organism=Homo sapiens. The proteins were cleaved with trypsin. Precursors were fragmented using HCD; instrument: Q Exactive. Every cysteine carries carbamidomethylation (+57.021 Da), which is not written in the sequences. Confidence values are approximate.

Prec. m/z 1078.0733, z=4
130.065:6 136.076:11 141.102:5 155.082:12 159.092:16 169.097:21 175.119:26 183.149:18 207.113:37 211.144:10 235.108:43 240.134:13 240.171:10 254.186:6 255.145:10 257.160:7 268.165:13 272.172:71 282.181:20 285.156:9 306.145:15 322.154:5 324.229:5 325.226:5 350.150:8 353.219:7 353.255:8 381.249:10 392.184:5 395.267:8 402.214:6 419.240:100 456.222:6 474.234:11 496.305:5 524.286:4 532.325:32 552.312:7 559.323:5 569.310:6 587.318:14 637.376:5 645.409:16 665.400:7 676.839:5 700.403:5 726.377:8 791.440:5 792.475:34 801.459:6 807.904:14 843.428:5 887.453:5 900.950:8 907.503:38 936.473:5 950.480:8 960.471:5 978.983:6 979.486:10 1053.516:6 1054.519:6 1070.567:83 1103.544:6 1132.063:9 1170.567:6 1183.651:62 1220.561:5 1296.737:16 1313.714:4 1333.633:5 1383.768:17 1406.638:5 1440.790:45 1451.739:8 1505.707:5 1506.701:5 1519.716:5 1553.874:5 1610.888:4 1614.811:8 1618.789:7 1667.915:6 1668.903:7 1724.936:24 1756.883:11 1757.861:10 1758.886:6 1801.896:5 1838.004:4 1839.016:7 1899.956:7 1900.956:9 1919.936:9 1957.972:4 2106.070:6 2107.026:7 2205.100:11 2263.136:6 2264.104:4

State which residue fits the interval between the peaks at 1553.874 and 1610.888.
Gap: 57.014 | Match: glycine (G) | Residue mass: 57.021

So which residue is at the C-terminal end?
R = arginine.

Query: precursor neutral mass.
Result 4308.264 Da; calc: (m/z − 1.00728) × 4.

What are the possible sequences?
#1 SFAPAILTGNFTNHWVYWVGPIIGGGLGSLLYDFLLFPR [99%]

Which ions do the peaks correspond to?
Y immonium 136.076, int. AP-CO 141.102, int. GP 155.082, W immonium 159.092, int. AP 169.097, y_1 175.119, int. PI-CO 183.149, a_2 207.113, int. PI 211.144, b_2 235.108, int. APA 240.134, y_2-NH3 255.145, int. GPI 268.165, y_2 272.172, int. PAI 282.181, int. IGGG 285.156, b_3 306.145, int. YW-CO 322.154, int. PII 324.229, int. YW 350.150, int. APAI 353.219, int. GPII 381.249, int. LYD 392.184, int. PAIL 395.267, y_3-NH3 402.214, y_3 419.240, b_5-H2O 456.222, b_5 474.234, y_4 532.325, a_6 559.323, b_6-H2O 569.310, b_6 587.318, y_5 645.409, b_7 700.403, y_6 792.475, y_7 907.503, b_17++ 960.471, b_18++ 1053.516, y_8 1070.567, y_9 1183.651, y_10 1296.737, y_11 1383.768, y_12 1440.790, y_13 1553.874, y_14 1610.888, y_15 1667.915, y_16 1724.936, b_16 1756.883, b_17 1919.936, b_19 2205.100

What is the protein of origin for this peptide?
Lens fiber major intrinsic protein (MIP, P30301), residues 188 to 226.

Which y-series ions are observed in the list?
y1, y2, y3, y4, y5, y6, y7, y8, y9, y10, y11, y12, y13, y14, y15 and y16.

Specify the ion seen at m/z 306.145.
m/z 306.145: b_3, the first 3 residues (SFA), charge 1+.

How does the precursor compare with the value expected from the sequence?
Calc. m/z 1078.0714, error +1.8 ppm.